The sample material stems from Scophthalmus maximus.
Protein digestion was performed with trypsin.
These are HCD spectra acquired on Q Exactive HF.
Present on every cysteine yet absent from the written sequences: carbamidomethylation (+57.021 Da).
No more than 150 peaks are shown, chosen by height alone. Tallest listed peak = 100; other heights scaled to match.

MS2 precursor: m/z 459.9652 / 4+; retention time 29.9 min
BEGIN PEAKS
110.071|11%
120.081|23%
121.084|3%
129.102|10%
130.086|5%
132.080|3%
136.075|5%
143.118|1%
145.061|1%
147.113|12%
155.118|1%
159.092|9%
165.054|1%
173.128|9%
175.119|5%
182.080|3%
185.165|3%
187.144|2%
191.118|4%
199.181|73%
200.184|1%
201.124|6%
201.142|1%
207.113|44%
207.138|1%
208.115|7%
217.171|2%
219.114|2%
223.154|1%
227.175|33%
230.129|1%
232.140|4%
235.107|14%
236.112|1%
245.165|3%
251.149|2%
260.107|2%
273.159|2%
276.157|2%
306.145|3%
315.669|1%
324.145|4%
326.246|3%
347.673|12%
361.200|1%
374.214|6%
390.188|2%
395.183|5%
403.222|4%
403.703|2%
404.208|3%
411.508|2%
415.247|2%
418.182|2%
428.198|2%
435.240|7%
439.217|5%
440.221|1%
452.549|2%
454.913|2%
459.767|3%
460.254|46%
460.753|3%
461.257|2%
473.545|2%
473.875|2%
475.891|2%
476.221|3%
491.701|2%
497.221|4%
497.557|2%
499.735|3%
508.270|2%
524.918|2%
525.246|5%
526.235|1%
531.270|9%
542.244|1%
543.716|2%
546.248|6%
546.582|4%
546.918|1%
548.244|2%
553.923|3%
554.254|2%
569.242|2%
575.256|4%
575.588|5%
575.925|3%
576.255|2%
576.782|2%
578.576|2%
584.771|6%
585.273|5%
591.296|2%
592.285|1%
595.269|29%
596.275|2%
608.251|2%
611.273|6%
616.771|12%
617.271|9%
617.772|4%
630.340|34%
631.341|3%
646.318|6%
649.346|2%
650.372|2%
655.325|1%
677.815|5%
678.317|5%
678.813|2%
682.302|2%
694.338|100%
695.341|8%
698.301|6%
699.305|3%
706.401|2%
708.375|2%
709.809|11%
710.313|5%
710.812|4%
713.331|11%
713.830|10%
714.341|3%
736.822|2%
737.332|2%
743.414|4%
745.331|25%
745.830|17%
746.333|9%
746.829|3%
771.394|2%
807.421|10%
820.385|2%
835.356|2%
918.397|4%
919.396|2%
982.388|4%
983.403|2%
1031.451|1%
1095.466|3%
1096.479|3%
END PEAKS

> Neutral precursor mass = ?
By the relation M = (m/z − 1.00728) × 4, M is 1835.832 Da.

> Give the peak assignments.
147.113 (y1) | 276.157 (y2) | 439.217 (y3) | 611.273 (y5) | 698.301 (y6) | 835.356 (y7) | 418.182 (y7^2) | 982.388 (y8) | 491.701 (y8^2) | 1095.466 (y9) | 548.244 (y9^2) | 616.771 (y10^2) | 709.809 (y11^2) | 473.545 (y11^3) | 745.331 (y12^2) | 497.221 (y12^3) | 546.248 (y13^3) | 575.256 (y14^3) | 201.124 (b2) | 129.102 (y1-H2O) | 130.086 (y1-NH3) | 918.397 (y8-CH4SO) | 584.771 (y10-CH4SO^2) | 608.251 (y10-NH3^2) | 677.815 (y11-CH4SO^2) | 713.331 (y12-CH4SO^2) | 736.822 (y12-NH3^2) | 173.128 (a2) | 306.145 (SFA internal) | 395.183 (AWH internal) | 508.270 (AWHI internal) | 110.071 (H immonium) | 120.081 (F immonium) | 136.075 (Y immonium) | 159.092 (W immonium) | 121.084 (F immonium M+1) | 440.221 (y3 M+1) | 497.557 (y12^3 M+1) | 546.582 (y13^3 M+1) | 546.918 (y13^3 M+2) | 575.588 (y14^3 M+1) | 575.925 (y14^3 M+2) | 576.255 (y14^3 M+3) | 585.273 (y10-CH4SO^2 M+1) | 617.271 (y10^2 M+1) | 617.772 (y10^2 M+2) | 678.317 (y11-CH4SO^2 M+1) | 678.813 (y11-CH4SO^2 M+2) | 699.305 (y6 M+1) | 710.313 (y11^2 M+1) | 710.812 (y11^2 M+2) | 713.830 (y12-CH4SO^2 M+1) | 745.830 (y12^2 M+1) | 746.333 (y12^2 M+2) | 746.829 (y12^2 M+3) | 919.396 (y8-CH4SO M+1) | 1096.479 (y9 M+1)

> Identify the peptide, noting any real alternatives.
1. ISFAWHIM(ox)HSGDYEK	secure
Likely co-fragmented peptide: LIVCLM(ox)R (2+), giving 175.119 (y1) | 227.175 (b2) | 326.246 (b3) | 435.240 (y3) | 595.269 (y4) | 694.338 (y5) | 807.421 (y6)